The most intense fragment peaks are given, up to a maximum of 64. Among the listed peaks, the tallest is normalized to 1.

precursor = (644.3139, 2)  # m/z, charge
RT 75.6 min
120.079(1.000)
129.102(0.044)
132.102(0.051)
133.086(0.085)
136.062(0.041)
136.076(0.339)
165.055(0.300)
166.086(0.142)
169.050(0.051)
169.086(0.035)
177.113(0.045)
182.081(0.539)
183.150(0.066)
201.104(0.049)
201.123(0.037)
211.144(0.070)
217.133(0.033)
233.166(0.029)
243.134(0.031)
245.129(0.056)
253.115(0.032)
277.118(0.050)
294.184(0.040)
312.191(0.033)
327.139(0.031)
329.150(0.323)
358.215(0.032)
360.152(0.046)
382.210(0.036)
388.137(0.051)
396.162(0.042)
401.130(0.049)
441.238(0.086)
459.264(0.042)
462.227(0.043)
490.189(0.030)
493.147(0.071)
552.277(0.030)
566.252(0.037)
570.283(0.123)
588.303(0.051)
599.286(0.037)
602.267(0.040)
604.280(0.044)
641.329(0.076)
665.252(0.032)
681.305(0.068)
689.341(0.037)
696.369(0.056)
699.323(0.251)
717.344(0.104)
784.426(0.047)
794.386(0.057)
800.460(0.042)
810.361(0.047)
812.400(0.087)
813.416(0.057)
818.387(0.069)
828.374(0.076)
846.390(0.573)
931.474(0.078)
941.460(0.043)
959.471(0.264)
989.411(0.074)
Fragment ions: 120.079 (F immonium) | 136.076 (Y immonium) | 182.081 (y1) | 183.150 (internal PL-CO) | 211.144 (internal PL) | 217.133 (a2) | 243.134 (internal EI) | 245.129 (b2) | 294.184 (internal PLT-H2O) | 312.191 (internal PLT) | 329.150 (y2) | 358.215 (b3) | 388.137 (internal EEE) | 441.238 (internal PLTE) | 459.264 (b4) | 588.303 (b5) | 699.323 (internal PLTEEE) | 717.344 (b6) | 828.374 (b7-H2O) | 846.390 (b7) | 931.474 (a8) | 941.460 (b8-H2O) | 959.471 (b8)
Top candidate: FPLTEEEIFY [0.99]
Mods: none
Formula: C63H86N10O19
Precursor mass error: +4.8 ppm
Share of listed intensity explained: 64%
Backbone bonds with an ion: 8 of 9
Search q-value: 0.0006
Taxon: Homo sapiens
Observed mass: 1286.613 Da
Order not fixed by the main ion series: F1-P2

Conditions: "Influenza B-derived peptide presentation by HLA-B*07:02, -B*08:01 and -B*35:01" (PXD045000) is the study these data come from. The sample derives from Homo sapiens. Sample conditions: strain: C1R.B*35:01; material: B-lymphoblastoid cells; genotype: transfected with HLA-B*35:01; treatment: uninfected; extract: HLA class I peptides immunopurified with W6/32 antibody; fraction: pool 5. The peptides went into the measurement without being digested by a protease. The instrument was Q Exactive.